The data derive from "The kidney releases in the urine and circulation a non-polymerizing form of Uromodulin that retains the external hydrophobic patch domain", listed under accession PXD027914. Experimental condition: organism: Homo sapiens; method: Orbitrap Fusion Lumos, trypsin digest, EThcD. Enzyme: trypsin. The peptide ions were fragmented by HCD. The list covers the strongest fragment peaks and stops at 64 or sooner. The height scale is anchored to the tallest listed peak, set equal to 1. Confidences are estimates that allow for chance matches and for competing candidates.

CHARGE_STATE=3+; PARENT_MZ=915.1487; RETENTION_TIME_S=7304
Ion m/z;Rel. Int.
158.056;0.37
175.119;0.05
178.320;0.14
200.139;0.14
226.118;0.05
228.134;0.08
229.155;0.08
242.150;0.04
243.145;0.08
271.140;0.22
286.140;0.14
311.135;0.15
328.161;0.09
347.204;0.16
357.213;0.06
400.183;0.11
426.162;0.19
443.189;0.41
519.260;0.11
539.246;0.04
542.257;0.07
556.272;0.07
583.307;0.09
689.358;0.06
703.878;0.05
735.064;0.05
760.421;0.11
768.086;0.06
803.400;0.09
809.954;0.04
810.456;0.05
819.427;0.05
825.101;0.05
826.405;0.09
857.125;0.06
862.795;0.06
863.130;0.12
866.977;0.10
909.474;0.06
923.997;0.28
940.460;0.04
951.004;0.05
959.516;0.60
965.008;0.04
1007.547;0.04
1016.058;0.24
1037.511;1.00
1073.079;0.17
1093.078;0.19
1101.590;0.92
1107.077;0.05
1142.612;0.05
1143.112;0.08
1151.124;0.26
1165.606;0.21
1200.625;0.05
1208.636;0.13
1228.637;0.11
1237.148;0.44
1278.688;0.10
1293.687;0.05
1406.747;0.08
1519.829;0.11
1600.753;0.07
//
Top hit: [+43.0058]-NIGDVGNLANNVLQLKPHNAGVDTAR
Reliability: probable
Lower-ranked matches: -
Calculated monoisotopic mass: 2742.4161 Da
Intensity explained: 90%
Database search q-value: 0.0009
Observed mass: 2742.424 Da
Order not shown by the fragments: A20-D23, T24-A25
Peak labels: 158.056 (b1), 175.119 (y1), 200.139 (internal-NL-CO), 228.134 (internal-NL), 242.150 (internal-LQ), 243.145 (a2), 271.140 (b2), 286.140 (internal-IGD), 311.135 (b3-NH3), 328.161 (b3), 347.204 (y3), 426.162 (b4-NH3), 443.189 (b4), 519.260 (y10++), 542.257 (b5), 583.307 (y11++), 689.358 (y7), 703.878 (y13++), 760.421 (y14++), 803.400 (y8), 809.954 (y15++), 810.456 (y15++ M+1), 825.101 (y24+++), 826.405 (b8), 862.795 (y25+++), 863.130 (y25+++ M+1), 866.977 (y16++), 909.474 (parent-NH3+++), 923.997 (y17++), 940.460 (y9), 951.004 (y18-NH3++), 959.516 (y18++), 1007.547 (y19-NH3++), 1016.058 (y19++), 1037.511 (y10), 1073.079 (y20++), 1093.078 (y21-NH3++), 1101.590 (y21++), 1142.612 (y22-NH3++), 1143.112 (y22-NH3++ M+1), 1151.124 (y22++), 1165.606 (y11), 1208.636 (y23++), 1228.637 (y24-NH3++), 1237.148 (y24++), 1278.688 (y12), 1293.687 (y25++), 1406.747 (y13), 1519.829 (y14)